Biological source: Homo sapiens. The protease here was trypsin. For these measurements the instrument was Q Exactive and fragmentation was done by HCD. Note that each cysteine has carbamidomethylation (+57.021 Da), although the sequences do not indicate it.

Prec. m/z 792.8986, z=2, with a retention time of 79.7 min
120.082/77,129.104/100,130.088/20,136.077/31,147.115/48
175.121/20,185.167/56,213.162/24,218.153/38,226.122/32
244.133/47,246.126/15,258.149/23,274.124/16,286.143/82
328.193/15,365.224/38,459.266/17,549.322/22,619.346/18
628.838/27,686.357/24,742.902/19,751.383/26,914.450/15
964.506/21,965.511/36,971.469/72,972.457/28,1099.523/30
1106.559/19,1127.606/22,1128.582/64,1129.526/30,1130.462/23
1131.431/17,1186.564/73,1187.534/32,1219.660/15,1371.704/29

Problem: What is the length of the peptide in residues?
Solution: Residues: 14.

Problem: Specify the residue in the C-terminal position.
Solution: It is arginine (R).

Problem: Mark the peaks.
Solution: 120.08 -> immonium F; 136.08 -> immonium Y; 175.12 -> y1; 258.15 -> a3; 286.14 -> b3; 549.32 -> y4; 751.38 -> y6; 914.45 -> y7; 971.47 -> y8; 1099.52 -> y9; 1186.56 -> y10

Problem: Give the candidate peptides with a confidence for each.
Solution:
1. DGLLSQGYSDFINR (almost certain)

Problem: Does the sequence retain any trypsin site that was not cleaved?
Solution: No, none.

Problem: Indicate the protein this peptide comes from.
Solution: ATP-dependent RNA helicase DDX1 (DDX1, Q92499), residues 373 to 386.

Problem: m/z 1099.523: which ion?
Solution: m/z 1099.523 is due to y9, that is, the last 9 residues (QGYSDFINR), charge 1+.